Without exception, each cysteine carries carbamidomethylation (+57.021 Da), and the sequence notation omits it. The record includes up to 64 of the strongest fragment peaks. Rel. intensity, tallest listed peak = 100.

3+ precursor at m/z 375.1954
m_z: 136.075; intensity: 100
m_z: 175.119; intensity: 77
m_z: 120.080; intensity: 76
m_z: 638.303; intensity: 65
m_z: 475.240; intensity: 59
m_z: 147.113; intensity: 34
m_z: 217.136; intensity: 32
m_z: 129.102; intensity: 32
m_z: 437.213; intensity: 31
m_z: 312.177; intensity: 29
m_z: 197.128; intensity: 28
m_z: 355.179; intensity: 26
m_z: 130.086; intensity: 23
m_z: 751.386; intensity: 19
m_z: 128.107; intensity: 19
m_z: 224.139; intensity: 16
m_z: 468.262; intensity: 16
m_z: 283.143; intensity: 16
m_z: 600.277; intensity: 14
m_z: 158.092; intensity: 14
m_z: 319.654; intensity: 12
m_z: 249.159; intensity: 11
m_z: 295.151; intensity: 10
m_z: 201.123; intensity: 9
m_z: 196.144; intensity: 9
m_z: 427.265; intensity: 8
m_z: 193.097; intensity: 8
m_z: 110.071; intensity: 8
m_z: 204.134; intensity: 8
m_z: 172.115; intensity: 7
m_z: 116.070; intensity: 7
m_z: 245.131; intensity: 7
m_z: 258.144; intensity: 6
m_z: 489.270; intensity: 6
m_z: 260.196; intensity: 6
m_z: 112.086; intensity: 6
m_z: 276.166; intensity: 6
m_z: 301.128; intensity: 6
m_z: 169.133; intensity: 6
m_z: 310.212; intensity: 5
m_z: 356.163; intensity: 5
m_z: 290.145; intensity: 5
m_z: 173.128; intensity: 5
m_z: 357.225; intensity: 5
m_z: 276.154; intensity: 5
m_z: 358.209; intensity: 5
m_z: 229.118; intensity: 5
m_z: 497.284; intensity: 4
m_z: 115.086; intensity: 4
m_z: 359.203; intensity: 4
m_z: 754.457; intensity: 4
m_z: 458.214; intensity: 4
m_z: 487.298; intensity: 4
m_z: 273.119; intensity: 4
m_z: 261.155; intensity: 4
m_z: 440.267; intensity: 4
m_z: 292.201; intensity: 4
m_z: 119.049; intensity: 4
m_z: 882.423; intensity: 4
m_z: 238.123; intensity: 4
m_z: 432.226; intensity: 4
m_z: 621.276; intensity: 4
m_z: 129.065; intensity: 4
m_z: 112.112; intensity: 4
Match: QLMLYYHR
Posterior probability: 0.99
Elemental formula: C52H78N14O12S | Calculated monoisotopic mass: 1122.5644 Da | Mass error: -0.1 ppm | Intensity explained: 53% | Protein: Cilia- and flagella-associated protein 298 (CFAP298, P57076) | Location: 241-248 | Taxon: Homo sapiens | Neutral mass: 1122.564 Da | Order not fixed by the main ion series: Q1-L2
Peak assignments: 175.119 (y1), 312.177 (y2), 475.240 (y3), 238.123 (y3++), 638.303 (y4), 319.654 (y4++), 751.386 (y5), 882.423 (y6), 158.092 (y1-NH3), 295.151 (y2-NH3), 458.214 (y3-NH3), 621.276 (y4-NH3), 224.139 (b2-H2O), 355.179 (b3-H2O), 356.163 (b3-NH3), 468.262 (b4-H2O), 217.136 (internal LM-CO), 245.131 (internal LM), 301.128 (internal YH), 110.071 (imm H), 112.086 (imm R-NH3), 136.075 (imm Y)

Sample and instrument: The specimen is from Homo sapiens. Recorded for this sample: clinical group: histologically normal; time: adult; material: ovary; extract: SDS-PAGE gel protein fractionation; method: gel fractionation, LTQ Orbitrap Elite; fraction: 19. The digesting enzyme was trypsin. Fragmented by HCD.